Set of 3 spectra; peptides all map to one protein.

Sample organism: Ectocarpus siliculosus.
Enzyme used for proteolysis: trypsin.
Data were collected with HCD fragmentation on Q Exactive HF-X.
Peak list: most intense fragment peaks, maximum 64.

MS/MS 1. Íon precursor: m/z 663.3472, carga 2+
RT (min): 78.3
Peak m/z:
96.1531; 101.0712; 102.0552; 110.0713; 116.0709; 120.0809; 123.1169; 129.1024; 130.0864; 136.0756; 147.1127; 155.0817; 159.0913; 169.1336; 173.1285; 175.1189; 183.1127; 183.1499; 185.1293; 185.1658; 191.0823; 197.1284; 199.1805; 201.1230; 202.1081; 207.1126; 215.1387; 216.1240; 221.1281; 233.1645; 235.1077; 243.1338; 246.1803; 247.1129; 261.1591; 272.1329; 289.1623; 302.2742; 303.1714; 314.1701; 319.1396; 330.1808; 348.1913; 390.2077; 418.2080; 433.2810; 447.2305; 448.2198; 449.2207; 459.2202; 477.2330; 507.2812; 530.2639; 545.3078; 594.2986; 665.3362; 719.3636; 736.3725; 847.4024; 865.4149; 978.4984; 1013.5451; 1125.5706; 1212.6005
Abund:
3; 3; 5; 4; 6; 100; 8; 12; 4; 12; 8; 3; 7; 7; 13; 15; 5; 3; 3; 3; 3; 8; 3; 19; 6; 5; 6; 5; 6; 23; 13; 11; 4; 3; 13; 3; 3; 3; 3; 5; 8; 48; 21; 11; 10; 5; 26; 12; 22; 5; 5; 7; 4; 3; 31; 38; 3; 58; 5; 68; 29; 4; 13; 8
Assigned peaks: 102.0552 -> imm. E, 120.0809 -> imm. F, 173.1285 -> a2, 175.1189 -> y1, 183.1127 -> b2-H2O, 201.1230 -> b2, 207.1126 -> internal SF-CO, 215.1387 -> internal LE-CO, 233.1645 -> internal FL-CO, 235.1077 -> internal SF, 243.1338 -> internal LE, 261.1591 -> internal FL, 272.1329 -> y2-NH3, 289.1623 -> y2, 314.1701 -> internal LEA, 330.1808 -> b3-H2O, 348.1913 -> b3, 390.2077 -> y3, 447.2305 -> y4, 477.2330 -> internal SFLE, 594.2986 -> y5, 665.3362 -> y6, 736.3725 -> y7, 847.4024 -> y8-H2O, 865.4149 -> y8, 978.4984 -> y9, 1125.5706 -> y10, 1212.6005 -> y11
Proposed sequence: LSFLEAAFGTNR
Conf.: 99%

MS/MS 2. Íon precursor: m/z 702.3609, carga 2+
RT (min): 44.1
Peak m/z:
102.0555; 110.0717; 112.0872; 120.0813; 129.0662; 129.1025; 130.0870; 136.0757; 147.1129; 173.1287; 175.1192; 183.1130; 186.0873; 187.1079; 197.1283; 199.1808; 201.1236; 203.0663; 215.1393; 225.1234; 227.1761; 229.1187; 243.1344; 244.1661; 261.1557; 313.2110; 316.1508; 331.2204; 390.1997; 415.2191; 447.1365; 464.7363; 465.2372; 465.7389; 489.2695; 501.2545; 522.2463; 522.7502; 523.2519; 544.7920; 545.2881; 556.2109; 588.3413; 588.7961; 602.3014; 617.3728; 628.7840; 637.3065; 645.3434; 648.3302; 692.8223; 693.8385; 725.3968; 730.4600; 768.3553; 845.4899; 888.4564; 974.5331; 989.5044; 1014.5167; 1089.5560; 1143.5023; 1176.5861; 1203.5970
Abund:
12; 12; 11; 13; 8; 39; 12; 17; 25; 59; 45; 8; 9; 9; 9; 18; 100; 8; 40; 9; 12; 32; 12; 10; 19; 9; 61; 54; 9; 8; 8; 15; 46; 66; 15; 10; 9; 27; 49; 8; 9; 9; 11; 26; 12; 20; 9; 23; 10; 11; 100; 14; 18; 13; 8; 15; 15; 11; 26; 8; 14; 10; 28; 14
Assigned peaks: 102.0555 -> imm. E, 110.0717 -> imm. H, 129.1025 -> y1-H2O, 130.0870 -> y1-NH3, 136.0757 -> imm. Y, 147.1129 -> y1, 173.1287 -> a2, 183.1130 -> b2-H2O, 187.1079 -> y2-NH3, 201.1236 -> b2, 261.1557 -> y3, 316.1508 -> b3, 390.1997 -> y4, 415.2191 -> b4, 489.2695 -> y5, 544.7920 -> y10(2+), 588.3413 -> y6, 602.3014 -> y11(2+), 725.3968 -> y7, 888.4564 -> y8, 989.5044 -> y9, 1014.5167 -> b9, 1203.5970 -> y11
Proposed sequence: SLDVTYHVVEGGK
Conf.: 99%

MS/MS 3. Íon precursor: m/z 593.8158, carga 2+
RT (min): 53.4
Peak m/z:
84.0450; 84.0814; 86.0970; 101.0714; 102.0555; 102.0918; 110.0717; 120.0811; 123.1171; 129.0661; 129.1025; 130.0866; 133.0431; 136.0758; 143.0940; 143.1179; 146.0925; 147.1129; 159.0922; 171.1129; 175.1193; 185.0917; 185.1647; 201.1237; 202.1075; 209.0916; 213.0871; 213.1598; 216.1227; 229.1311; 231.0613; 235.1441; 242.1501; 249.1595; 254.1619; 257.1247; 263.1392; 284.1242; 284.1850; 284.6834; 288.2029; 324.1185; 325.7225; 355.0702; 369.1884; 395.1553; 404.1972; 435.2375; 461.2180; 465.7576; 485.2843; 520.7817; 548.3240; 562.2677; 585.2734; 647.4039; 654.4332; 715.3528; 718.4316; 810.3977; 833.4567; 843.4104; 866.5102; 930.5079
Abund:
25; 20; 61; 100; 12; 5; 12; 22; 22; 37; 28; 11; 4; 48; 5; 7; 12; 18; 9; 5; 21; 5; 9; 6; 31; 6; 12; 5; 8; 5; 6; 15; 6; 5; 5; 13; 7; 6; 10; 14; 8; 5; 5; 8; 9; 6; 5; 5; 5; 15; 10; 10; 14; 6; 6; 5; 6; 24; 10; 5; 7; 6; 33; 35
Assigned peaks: 84.0450 -> imm. Q-NH3, 86.0970 -> imm. L/I, 101.0714 -> a2, 129.0661 -> b2, 175.1193 -> y1, 229.1311 -> a3, 257.1247 -> b3, 284.1242 -> internal PDA, 288.2029 -> y2, 435.2375 -> y3, 465.7576 -> y8(2+), 520.7817 -> y9-H2O(2+), 548.3240 -> y4, 654.4332 -> y6-CH4SO, 718.4316 -> y6, 833.4567 -> y7, 866.5102 -> y8-CH4SO, 930.5079 -> y8
Proposed sequence: GAQPDAVLM[+15.9949]LR
Conf.: 99%

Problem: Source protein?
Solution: Heat shock protein 40 (Hsp, D8LIJ8).

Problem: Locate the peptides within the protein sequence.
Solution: LSFLEAAFGTNR (252-263), SLDVTYHVVEGGK (264-276), GAQPDAVLMLR (368-378).

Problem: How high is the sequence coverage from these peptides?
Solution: 36 of 502 amino acid residues (7%).